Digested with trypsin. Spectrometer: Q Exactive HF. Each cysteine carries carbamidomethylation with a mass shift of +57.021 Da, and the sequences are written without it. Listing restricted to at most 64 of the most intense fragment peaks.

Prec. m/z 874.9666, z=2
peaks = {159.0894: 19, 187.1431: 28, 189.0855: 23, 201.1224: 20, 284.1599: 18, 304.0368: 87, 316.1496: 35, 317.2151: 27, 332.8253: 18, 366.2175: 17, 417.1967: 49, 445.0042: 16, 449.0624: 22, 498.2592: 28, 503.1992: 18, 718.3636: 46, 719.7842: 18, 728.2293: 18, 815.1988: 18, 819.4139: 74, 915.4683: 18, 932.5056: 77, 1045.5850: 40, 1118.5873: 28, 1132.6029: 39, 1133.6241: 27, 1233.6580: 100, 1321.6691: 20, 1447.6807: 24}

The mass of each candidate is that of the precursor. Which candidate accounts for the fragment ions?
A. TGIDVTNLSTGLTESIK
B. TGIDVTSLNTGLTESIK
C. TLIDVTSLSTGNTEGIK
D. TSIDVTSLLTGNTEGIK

Which one? D, TSIDVTSLLTGNTEGIK. Matched fragment ions of the b and y series: 0 for A, 0 for B, 3 for C and 9 for D.

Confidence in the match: 0.99
Peak identities: y3 (317.2151) | y7 (718.3636) | y8 (819.4139) | y9 (932.5056) | y10 (1045.5850) | y11 (1132.6029) | y12 (1233.6580) | b2 (189.0855) | b4 (417.1967) | y9-NH3 (915.4683) | b3-H2O (284.1599) | b5-H2O (498.2592) | internal SI (201.1224) | internal SID (316.1496)